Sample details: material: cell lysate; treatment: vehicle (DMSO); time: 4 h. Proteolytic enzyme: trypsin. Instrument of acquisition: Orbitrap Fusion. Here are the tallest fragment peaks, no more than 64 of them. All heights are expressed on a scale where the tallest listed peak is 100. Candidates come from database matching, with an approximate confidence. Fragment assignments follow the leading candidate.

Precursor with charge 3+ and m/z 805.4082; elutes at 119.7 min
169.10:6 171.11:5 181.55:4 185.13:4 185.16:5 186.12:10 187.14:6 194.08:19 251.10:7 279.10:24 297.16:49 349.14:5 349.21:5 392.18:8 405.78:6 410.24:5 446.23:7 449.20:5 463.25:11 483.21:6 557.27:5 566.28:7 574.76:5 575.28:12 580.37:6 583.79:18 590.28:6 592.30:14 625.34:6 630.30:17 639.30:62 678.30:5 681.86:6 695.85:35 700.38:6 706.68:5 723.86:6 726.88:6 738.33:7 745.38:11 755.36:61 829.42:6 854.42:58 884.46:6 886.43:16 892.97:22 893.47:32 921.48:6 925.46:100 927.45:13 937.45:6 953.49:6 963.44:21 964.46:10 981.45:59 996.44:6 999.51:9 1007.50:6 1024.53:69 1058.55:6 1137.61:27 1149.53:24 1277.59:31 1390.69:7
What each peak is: nothing assigned
Sequence: unknown
Precursor neutral mass: 2413.203 Da